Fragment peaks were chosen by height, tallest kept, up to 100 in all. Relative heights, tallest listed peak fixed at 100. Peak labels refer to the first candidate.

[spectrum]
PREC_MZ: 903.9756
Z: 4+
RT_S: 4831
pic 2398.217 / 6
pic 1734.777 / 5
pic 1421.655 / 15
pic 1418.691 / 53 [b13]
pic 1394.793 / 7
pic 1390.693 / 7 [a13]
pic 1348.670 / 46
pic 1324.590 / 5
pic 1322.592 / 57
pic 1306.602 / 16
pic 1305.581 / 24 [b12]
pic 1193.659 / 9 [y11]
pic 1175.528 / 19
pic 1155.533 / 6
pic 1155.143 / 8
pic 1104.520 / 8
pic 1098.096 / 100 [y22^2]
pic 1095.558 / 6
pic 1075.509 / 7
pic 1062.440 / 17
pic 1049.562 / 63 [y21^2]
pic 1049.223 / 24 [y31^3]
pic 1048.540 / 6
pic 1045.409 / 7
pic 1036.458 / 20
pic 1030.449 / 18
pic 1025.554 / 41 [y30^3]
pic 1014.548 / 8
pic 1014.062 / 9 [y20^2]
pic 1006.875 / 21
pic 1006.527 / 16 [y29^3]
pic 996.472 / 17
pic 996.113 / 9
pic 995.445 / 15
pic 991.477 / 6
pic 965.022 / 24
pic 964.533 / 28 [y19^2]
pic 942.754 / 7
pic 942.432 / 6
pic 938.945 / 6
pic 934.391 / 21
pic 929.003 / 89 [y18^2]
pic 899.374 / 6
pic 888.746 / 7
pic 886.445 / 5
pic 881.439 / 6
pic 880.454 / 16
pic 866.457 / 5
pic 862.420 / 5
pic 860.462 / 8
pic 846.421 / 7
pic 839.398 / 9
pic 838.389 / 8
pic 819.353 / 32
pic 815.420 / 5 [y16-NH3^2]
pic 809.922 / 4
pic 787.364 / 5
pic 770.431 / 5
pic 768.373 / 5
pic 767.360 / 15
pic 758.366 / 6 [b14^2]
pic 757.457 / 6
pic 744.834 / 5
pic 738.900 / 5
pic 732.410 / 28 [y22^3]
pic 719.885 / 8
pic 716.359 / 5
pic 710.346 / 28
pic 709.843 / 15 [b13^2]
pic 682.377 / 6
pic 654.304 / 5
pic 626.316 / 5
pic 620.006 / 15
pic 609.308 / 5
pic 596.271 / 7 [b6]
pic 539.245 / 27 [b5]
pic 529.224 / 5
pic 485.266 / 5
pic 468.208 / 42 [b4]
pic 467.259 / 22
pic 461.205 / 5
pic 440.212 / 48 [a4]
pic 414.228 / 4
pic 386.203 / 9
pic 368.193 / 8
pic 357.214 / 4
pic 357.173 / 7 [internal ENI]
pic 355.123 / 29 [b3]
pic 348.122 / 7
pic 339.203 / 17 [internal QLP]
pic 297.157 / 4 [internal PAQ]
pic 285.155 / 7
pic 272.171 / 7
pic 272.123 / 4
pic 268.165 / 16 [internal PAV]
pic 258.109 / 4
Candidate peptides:
1) (pyro)-QENIAGPC(cam)RPAQLPAVAPIAASSHPHSSVITSPLR (90%)
Calculated mass: 3611.8631 Da | Explained intensity: 49% | Organism: Homo sapiens | Order not fixed by the main ion series: Q1-N3, P7-Q12, P18-H24, P25-R35

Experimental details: Sample origin: Homo sapiens. Digestion of the proteins employed trypsin. The experiment used HCD for fragmentation.